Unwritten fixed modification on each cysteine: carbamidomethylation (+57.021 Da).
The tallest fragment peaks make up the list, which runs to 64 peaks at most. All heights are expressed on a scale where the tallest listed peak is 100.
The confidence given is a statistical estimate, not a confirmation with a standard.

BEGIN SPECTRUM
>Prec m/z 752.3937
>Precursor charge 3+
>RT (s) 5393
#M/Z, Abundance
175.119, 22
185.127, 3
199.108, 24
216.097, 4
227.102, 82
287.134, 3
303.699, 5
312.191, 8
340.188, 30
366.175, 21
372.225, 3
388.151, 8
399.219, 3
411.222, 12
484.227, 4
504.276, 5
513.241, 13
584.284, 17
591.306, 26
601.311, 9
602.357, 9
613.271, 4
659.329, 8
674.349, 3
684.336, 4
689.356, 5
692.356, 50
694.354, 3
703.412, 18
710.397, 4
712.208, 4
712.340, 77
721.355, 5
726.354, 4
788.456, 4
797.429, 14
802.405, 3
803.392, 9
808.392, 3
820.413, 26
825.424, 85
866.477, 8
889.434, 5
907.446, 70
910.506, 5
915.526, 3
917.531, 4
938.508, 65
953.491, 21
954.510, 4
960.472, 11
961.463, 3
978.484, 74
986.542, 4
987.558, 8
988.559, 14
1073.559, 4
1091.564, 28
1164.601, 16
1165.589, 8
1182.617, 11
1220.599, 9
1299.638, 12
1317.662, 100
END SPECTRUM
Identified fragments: 1317.66 [y12] | 825.42 [b7] | 227.10 [PE internal] | 712.34 [b6] | 978.48 [y9] | 907.45 [y8] | 938.51 [b8] | 692.36 [y6] | 340.19 [IPE internal] | 1091.56 [y10] | 591.31 [y5] | 820.41 [y7] | 199.11 [PE-CO internal] | 175.12 [y1] | 366.18 [b3] | 584.28 [b5] | 1164.60 [b10] | 797.43 [a7] | 513.24 [b4] | 411.22 [PEIA internal] | 1299.64 [y12-H2O] | 960.47 [y9-H2O] | 1220.60 [y11] | 803.39 [y7-NH3] | 659.33 [y12++] | 504.28 [y4] | 889.43 [y8-H2O] | 910.51 [a8] | 1073.56 [y10-H2O] | 216.10 [SQ internal] | 484.23 [HFAQ internal] | 185.13 [IA internal] | 802.41 [y7-H2O] | 287.13 [y2-NH3] | 808.39 [b7-NH3] | 961.46 [y9-NH3] | 674.35 [y6-H2O]
Interpretation: VEHFAQIIPEIASQTSSLER (99%)
Formula: C99H159N27O33
Theoretical neutral mass: 2254.1594 Da
Cleavages seen: 15 of 19
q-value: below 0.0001
Organism: Streptococcus mutans
Neutral mass: 2254.159 Da

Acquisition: Material from Streptococcus mutans serotype C was analysed. Experimental condition: material: cytoplasmic membrane; medium: Terleckyj defined medium; genotype: srtA deletion. enzyme=trypsin. Instrument of acquisition: Q Exactive HF.